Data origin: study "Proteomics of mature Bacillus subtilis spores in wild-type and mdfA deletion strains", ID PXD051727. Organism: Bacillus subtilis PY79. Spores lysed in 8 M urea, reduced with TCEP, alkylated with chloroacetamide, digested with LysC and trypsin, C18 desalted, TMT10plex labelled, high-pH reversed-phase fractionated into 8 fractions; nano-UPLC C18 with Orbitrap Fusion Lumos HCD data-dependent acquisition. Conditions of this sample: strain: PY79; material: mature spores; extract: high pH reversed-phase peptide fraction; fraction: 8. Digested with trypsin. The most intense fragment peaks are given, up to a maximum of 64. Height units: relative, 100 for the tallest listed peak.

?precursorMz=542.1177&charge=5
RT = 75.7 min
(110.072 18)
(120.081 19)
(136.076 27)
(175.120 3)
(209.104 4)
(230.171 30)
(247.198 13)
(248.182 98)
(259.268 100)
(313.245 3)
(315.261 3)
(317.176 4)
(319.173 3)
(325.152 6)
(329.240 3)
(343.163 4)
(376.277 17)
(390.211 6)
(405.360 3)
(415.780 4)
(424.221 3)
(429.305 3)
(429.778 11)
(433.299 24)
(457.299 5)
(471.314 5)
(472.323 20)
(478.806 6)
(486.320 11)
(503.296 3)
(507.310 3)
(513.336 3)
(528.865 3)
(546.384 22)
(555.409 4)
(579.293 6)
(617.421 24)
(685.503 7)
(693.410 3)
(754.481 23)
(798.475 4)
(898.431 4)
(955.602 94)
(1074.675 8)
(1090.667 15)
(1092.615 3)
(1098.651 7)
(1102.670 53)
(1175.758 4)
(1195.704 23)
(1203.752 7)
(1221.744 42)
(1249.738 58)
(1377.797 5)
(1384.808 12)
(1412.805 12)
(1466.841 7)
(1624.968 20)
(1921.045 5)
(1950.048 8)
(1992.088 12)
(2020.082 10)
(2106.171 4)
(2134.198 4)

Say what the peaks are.
m/z 376.28: y(1)
m/z 433.30: y(2)
m/z 546.38: y(3)
m/z 617.42: y(4)
m/z 754.48: y(5)
m/z 1098.65: y(9)
m/z 1195.70: y(10)
m/z 329.24: b(1)
m/z 955.60: b(5)
m/z 1102.67: b(6)
m/z 1249.74: b(7)
m/z 1412.81: b(8)
m/z 1074.68: a(6)
m/z 1221.74: a(7)
m/z 1384.81: a(8)
m/z 209.10: HA internal
m/z 343.16: PSGT internal
m/z 579.29: PSGTVH internal
m/z 110.07: imm H
m/z 120.08: imm F
m/z 136.08: imm Y
m/z 230.17: cleaved tag

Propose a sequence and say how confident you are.
[TMT6plex]-VK[TMT6plex]PGDFFYVPSGTVHAIGK[TMT6plex] (confidence 0.99)

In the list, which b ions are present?
b1, b5, b6, b7 and b8.

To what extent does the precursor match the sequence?
Calc. m/z 542.1175, error +0.3 ppm.

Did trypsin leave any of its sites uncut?
It has none.